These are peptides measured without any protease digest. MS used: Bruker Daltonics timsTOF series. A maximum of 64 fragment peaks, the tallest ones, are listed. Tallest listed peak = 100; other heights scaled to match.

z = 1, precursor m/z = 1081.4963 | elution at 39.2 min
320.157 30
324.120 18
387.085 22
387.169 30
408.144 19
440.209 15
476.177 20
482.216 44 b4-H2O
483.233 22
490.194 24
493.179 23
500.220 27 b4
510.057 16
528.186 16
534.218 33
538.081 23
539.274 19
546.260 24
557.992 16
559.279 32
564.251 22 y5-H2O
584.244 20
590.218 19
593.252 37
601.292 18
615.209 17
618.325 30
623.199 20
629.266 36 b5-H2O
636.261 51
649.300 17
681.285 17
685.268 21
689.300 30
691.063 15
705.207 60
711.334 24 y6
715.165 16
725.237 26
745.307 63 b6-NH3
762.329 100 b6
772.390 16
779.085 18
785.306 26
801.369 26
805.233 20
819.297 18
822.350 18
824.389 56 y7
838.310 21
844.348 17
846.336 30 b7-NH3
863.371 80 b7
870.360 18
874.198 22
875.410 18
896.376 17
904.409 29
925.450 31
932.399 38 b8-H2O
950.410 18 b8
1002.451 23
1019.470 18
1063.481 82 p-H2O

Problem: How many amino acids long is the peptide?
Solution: 9 residues long.

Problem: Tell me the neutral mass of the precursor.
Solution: A neutral mass of 1080.489 Da follows from (m/z − 1.00728) × 1.

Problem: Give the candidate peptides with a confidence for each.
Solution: QEIEFDTSL
Assignment confidence: confident, 99%

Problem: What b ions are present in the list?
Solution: b4, b6, b7 and b8.

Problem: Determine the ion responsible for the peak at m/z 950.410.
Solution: The peak at m/z 950.410 comes from b8, that is, the first 8 residues (QEIEFDTS), charge 1+.

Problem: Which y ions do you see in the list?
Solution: y6 and y7.

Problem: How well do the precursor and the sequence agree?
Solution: -7.9 ppm, based on a calculated m/z of 1081.5048.